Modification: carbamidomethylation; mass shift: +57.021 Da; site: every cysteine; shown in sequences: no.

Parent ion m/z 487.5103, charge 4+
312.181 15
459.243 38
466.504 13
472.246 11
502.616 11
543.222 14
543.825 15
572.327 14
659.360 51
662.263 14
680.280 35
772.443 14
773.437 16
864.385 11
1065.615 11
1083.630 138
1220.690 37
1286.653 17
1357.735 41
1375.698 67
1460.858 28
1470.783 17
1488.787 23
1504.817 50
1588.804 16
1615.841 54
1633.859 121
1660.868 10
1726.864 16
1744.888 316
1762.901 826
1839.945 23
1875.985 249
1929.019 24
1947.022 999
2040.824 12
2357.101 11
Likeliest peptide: ALEEFHHPK[hydroxyisobutyryl]LSLFHR 85%
PTMs: hydroxyisobutyrylation on K9
Calculated monoisotopic mass: 1946.0163 Da
Precursor error: -2.1 ppm
Measured neutral mass: 1946.012 Da
Order not shown by the fragments: P8-K9, H14-R15
Assignments:
* 1947.022 = prec
* 1762.901 = y13
* 1744.888 = y13-H2O
* 1875.985 = y14
* 1083.630 = y8
* 1633.859 = y12
* 1375.698 = b11
* 1615.841 = y12-H2O
* 659.360 = y5
* 1504.817 = y11
* 1357.735 = y10
* 459.243 = y3
* 1220.690 = y9
* 1488.787 = b12
* 1470.783 = b12-H2O
* 312.181 = y2
* 572.327 = y4
* 543.222 = int(EEFH)
* 772.443 = y6
* 864.385 = b7
* 1065.615 = y8-H2O

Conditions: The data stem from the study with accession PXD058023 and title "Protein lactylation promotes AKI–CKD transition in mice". The sample originates from Mus musculus. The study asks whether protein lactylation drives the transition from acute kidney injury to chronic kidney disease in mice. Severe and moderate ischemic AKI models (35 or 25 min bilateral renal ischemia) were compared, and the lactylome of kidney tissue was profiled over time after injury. Digested with trypsin. Spectra were acquired on timsTOF Pro. The software merged each recognised isotope cluster into one peak at charge 1.